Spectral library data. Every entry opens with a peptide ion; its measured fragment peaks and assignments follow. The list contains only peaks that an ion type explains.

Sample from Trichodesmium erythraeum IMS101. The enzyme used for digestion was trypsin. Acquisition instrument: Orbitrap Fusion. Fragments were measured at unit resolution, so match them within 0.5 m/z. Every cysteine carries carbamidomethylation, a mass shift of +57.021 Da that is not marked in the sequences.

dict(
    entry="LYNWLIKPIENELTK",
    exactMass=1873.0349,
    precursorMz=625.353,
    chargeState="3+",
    ions={129.1: (39, "y1-H2O"), 136.0: (49, "imm. Y"), 147.0: (12, "y1"), 159.0: (13, "imm. W"), 248.2: (15, "y2"), 249.2: (58, "a2"), 277.1: (13, "b2"), 391.1: (13, "b3"), 466.3: (17, "b7²⁺"), 472.2: (12, "y8²⁺ or y4-H2O"), 536.2: (36, "y9²⁺"), 584.0: (10, "y10-H2O²⁺"), 649.3: (15, "y11²⁺"), 733.4: (20, "y6"), 742.3: (10, "y12²⁺"), 799.9: (19, "y13²⁺"), 846.4: (11, "y7"), 926.4: (12, "y8-NH3"), 943.4: (100, "y8"), 944.4: (35, "y8 isotope"), 1071.5: (30, "y9"), 1184.6: (18, "y10"), 1185.7: (11, "y10 isotope"), 1297.7: (17, "y11")}
)
Certainty: 99%

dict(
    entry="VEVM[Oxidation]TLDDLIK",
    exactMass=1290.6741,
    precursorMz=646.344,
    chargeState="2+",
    ions={129.1: (8, "y1-H2O"), 147.1: (26, "y1"), 201.1: (91, "a2"), 229.1: (100, "b2"), 260.1: (9, "y2"), 328.1: (15, "b3"), 373.2: (19, "y3"), 457.2: (11, "b4-H2O"), 488.2: (21, "y4"), 558.2: (22, "b5-H2O"), 596.8: (9, "y10²⁺"), 603.3: (26, "y5"), 604.3: (11, "y5 isotope"), 671.3: (8, "b6-H2O"), 716.3: (30, "y6"), 717.3: (16, "y6 isotope"), 786.4: (9, "b7-H2O"), 799.4: (16, "y7-H2O"), 817.4: (79, "y7"), 818.4: (33, "y7 isotope"), 964.4: (26, "y8"), 965.4: (14, "y8 isotope"), 1063.5: (20, "y9"), 1064.5: (12, "y9 isotope")}
)
Certainty: 99%

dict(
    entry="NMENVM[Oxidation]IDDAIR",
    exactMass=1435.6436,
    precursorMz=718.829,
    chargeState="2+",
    ions={175.1: (31, "y1"), 218.1: (50, "a2"), 229.0: (22, "b2-NH3"), 246.0: (33, "b2"), 288.2: (18, "y2"), 358.1: (18, "b3-NH3"), 359.2: (42, "y3"), 375.1: (33, "b3"), 457.2: (18, "y4-NH3"), 474.3: (52, "y4"), 572.2: (19, "y5-NH3"), 589.3: (65, "y5"), 590.3: (24, "y5 isotope"), 702.4: (100, "y6"), 703.3: (21, "y6 isotope"), 849.4: (48, "y7"), 1062.5: (24, "y9"), 1063.5: (19, "y9 isotope")}
)
Certainty: 99%